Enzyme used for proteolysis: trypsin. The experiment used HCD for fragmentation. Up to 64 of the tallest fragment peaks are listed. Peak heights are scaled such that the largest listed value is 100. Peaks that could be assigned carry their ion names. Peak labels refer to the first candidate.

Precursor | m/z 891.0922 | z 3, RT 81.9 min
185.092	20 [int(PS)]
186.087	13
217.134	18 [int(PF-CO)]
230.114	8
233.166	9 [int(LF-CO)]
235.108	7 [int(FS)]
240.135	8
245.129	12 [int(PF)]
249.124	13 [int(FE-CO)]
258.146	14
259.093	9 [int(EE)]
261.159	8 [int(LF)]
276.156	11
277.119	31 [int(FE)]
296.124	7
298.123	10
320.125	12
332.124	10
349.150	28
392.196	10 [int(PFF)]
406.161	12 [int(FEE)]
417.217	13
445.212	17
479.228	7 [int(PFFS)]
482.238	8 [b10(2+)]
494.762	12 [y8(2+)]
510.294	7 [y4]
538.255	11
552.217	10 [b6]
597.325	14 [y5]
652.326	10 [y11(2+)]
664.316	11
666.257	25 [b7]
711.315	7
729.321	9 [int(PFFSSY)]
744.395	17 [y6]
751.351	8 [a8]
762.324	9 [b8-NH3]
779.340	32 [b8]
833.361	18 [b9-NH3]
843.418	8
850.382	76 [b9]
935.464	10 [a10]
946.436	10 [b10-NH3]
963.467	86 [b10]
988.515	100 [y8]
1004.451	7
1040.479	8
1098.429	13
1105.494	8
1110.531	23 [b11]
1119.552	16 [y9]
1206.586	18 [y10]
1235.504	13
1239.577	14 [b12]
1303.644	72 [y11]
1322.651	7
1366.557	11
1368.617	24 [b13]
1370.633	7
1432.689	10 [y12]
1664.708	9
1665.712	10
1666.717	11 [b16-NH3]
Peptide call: DAGGNHNLALFEEPSMPFFSSYLK, confident, 99%
Mods: none; Elemental formula: C122H175N29O37S; Calculated mass: 2670.2424 Da; Precursor mass error: +4.6 ppm; Bond coverage: 14 of 23; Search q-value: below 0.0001; Order taken from the database: D1-H6, P17-F18, S21-K24
Probable co-eluting peptide: QGYIMATQIGQIMHGMEQDFDEK (3+), giving b2 186.087, y2 276.156, b3 349.150, y4 538.255, b6 664.316, y10 1235.504, y14 1664.708